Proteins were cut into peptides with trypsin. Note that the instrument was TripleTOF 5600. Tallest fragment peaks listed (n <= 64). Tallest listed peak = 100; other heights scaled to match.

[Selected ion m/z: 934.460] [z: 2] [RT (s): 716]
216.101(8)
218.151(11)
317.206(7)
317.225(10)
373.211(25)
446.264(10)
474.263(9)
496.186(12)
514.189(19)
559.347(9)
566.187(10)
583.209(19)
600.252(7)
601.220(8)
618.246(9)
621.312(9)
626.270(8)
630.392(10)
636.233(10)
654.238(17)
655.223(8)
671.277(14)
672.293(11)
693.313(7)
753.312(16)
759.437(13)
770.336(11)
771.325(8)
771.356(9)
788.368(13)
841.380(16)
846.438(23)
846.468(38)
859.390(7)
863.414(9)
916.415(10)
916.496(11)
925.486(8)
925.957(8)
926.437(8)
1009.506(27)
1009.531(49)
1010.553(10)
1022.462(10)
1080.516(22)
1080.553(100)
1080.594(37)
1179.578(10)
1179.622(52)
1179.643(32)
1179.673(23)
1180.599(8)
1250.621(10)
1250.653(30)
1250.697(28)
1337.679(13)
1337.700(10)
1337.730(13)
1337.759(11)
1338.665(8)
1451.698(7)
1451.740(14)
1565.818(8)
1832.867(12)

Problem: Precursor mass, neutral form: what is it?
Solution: 1866.905 Da, obtained as 2 × (m/z − 1.00728).

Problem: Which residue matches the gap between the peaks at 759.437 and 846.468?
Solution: Observed difference: 87.031. Matching residue: serine (S). Residue mass: 87.032.

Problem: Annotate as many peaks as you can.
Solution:
  218.151 y2 +AK
  446.264 y4 +EV
  559.347 y5 +L
  630.392 y6 +A
  759.437 y7 +E
  846.468 y8 +S
  1009.531 y9 +Y
  1080.553 y10 +A
  1179.622 y11 +V
  1250.653 y12 +A
  1337.700 y13 +S
  1451.740 y14 +N
  216.101 b3 +SGA
  618.246 b7
  788.368 b9 +AV
  859.390 b10 +A
  1022.462 b11 +Y
  514.189 b6-NH3
  601.220 b7-NH3
  671.277 b8-H2O
  770.336 b9-H2O
  771.325 b9-NH3
  841.380 b10-H2O
  925.957 precursor-NH3++

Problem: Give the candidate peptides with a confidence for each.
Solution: SGASNNSAVAYSEALEVAK
Confidence: secure